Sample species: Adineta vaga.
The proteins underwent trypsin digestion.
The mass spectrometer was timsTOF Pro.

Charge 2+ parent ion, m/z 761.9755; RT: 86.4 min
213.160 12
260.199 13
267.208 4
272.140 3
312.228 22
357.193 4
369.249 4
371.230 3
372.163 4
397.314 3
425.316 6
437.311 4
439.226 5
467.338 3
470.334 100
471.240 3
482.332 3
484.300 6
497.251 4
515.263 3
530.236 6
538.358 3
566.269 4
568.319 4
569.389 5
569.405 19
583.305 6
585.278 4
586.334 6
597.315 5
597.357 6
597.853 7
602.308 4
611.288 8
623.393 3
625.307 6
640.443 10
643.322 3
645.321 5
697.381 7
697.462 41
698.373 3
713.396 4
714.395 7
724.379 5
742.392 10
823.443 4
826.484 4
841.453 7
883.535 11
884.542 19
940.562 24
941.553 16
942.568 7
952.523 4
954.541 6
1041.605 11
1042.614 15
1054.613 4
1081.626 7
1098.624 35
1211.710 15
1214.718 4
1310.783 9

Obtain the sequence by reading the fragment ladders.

A precursor at m/z 761.9755 with charge 2+ means a neutral mass of 1521.936 Da.

y ladder, read from the C-terminal end, beginning with water plus a proton (19.018):
y2 260.199: +241.181 = tentatively K + L/I, order unknown
y4 470.334: +210.135 = tentatively L/I + P, order unknown
y5 569.405: +99.071 = V
y6 640.443: +71.038 = A
y7 697.462: +57.019 = G
y8 883.535: +186.073 = W
y9 940.562: +57.027 = G
y10 1041.605: +101.043 = T
y11 1098.624: +57.019 = G
y12 1211.710: +113.086 = L/I
y13 1310.783: +99.073 = V
Difference between MH+ and the last y ion: 212.16 = tentatively L/I + V, order unknown

b-ion series, N-terminus onward, starting at 1.007 (a proton):
b2 213.160: +212.153 = tentatively L/I + V, order unknown
b3 312.228: +99.068 = V
b4 425.316: +113.088 = L/I
b5 482.332: +57.016 = G
b(n) 826.484: +344.152 = a stretch of undetermined residues
b(n) 954.541: +128.057 = tentatively Q, or A + G, order unknown

These singly charged ions give only part of the sequence: [gap 212.153]VLGTGWGAV[gap 210.135][gap 241.181]. L = Leu or Ile.

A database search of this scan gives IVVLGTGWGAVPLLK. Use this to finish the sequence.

Gap 212.153 -> IV (212.152)
Gap 210.135 -> PL (210.137)
Gap 241.181 -> LK (241.179)
Peptide mass: 1521.928 Da (calculated).

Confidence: 0.99
Labelled peaks:
- b2, 213.160
- y2, 260.199
- b3, 312.228
- int VVLG, 369.249
- int VLGT, 371.230
- b4, 425.316
- y4, 470.334
- b5, 482.332
- y5, 569.405
- y12-H2O^2+, 597.357
- y12-NH3^2+, 597.853
- y6, 640.443
- y7, 697.462
- b8, 826.484
- y8, 883.535
- y9, 940.562
- b10, 954.541
- y10, 1041.605
- y11-NH3, 1081.626
- y11, 1098.624
- y12, 1211.710
- y13, 1310.783